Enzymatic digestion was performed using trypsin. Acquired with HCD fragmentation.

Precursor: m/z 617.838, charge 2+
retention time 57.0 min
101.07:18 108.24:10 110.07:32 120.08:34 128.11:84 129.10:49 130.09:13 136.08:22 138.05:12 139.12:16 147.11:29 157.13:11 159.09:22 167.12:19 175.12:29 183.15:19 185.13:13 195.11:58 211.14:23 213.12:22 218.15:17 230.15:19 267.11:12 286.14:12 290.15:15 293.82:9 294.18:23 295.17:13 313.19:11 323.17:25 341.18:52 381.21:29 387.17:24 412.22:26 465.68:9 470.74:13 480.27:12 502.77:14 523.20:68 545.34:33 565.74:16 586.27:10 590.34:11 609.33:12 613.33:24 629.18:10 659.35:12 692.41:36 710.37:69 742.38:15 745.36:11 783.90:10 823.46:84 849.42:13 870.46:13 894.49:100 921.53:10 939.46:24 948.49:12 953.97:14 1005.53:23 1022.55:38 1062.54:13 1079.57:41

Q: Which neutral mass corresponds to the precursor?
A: 1233.661 Da. Working: subtract the proton mass 1.00728 from the m/z, then multiply by 2.

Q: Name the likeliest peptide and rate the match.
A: (+42.01)-LGQALTEVYAK (firm, 99%)

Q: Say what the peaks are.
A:
894.49 → y8
128.11 → a1
823.46 → y7
710.37 → y6
195.11 → b2-H2O
341.18 → b3
129.10 → y1-H2O
1079.57 → y10
1022.55 → y9
147.11 → y1
381.21 → y3
412.22 → b4
323.17 → b3-H2O
1005.53 → y9-NH3
213.12 → b2
136.08 → Y immonium
101.07 → Q immonium
218.15 → y2
502.77 → y9-H2O(2+)
1062.54 → y10-NH3
185.13 → a2
130.09 → y1-NH3
609.33 → y5
480.27 → y4
313.19 → a3

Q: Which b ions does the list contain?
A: b2, b3 and b4.

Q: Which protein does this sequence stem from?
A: Vigilin (HDLBP, Q00341), residues 350 to 360.

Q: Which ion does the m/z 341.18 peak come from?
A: m/z 341.18 is due to b3, that is, the first 3 residues (LGQ), charge 1+.